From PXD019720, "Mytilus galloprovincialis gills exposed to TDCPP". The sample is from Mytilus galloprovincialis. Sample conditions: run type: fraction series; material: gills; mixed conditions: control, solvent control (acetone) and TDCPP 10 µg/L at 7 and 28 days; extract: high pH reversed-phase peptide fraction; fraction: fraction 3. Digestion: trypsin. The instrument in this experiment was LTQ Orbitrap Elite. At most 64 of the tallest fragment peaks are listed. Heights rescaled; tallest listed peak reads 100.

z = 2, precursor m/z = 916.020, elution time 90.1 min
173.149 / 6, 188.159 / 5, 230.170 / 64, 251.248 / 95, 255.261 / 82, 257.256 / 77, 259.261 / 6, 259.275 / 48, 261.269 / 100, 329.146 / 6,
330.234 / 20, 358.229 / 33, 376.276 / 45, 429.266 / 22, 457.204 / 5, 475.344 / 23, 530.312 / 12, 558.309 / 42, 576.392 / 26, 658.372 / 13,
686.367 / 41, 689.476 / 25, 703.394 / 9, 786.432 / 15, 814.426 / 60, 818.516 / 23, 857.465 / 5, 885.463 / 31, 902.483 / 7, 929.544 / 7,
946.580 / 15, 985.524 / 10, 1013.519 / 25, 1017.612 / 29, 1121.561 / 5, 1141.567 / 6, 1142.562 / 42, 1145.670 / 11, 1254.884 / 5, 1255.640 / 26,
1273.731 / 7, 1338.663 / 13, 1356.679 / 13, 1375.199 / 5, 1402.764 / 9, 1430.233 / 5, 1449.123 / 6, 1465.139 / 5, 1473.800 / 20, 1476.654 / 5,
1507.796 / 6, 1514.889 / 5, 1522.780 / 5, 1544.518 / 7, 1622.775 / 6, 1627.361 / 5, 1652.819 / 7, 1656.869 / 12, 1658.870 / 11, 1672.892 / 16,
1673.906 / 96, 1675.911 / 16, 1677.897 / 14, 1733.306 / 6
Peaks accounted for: 376.276: y1 +K(tmt), 475.344: y2 +V, 576.392: y3 +T, 689.476: y4 +L, 818.516: y5 +E, 946.580: y6 +Q, 1017.612: y7 +A, 1145.670: y8 +Q, 1273.731: y9 +Q, 1402.764: y10 +E, 1473.800: y11 +A, 358.229: b1 +(tmt)-Q, 429.266: b2 +A, 558.309: b3 +E, 686.367: b4 +Q, 814.426: b5 +Q, 885.463: b6 +A, 1013.519: b7 +Q, 1142.562: b8 +E, 1255.640: b9 +L, 929.544: y6-NH3, 330.234: a1, 530.312: a3, 658.372: a4, 786.432: a5, 857.465: a6, 985.524: a7, 329.146: int(AEQ), 457.204: int(AEQQ), 230.170: cleaved tag
Best match: (tmt)-QAEQQAQELTVK(tmt) (0.99)
Matched intensity: 50% | Bond coverage: 11 of 11 | Source protein: Myosin heavy chain (MGAL_10B062845, A0A8B6EPW8) | Precursor neutral mass: 1830.025 Da